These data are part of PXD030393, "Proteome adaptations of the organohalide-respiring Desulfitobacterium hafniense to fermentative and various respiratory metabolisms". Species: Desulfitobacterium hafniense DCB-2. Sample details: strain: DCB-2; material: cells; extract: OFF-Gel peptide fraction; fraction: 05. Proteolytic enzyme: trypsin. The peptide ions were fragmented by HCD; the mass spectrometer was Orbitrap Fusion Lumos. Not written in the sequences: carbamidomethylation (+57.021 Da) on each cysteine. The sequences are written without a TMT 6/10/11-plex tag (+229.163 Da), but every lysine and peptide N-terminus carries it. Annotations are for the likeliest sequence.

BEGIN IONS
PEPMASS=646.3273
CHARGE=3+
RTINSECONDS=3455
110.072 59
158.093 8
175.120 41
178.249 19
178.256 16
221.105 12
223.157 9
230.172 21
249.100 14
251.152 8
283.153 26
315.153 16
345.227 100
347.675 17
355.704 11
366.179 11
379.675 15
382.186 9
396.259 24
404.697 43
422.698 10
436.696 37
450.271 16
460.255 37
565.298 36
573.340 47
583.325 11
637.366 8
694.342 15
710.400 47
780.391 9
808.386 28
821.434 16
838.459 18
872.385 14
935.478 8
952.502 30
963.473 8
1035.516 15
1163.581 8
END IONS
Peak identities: [(175.120, "y1"), (345.227, "y3"), (460.255, "y4"), (573.340, "y5"), (710.400, "y6"), (355.704, "y6++"), (838.459, "y7"), (952.502, "y8"), (315.153, "b3++"), (379.675, "b4++"), (872.385, "b5"), (436.696, "b5++"), (158.093, "y1-NH3"), (821.434, "y7-NH3"), (935.478, "y8-NH3"), (450.271, "b2-CH4SO"), (565.298, "b3-CH4SO"), (694.342, "b4-CH4SO"), (808.386, "b5-CH4SO"), (1035.516, "b7-CH4SO"), (1163.581, "b8-CH4SO"), (223.157, "internal-HI-CO"), (251.152, "internal-HI"), (366.179, "internal-HID"), (110.072, "imm H"), (230.172, "whole tag")]
Best match: M(+15.99)HDENLNQHIDGLR (confident)
Calculated mass: 1935.9424 Da | Bonds covered: 10 of 13 | Protein match: Dipeptidase (Dhaf_2770, B8FX75) | Residues the ladder does not order: M1-D3, G12-L13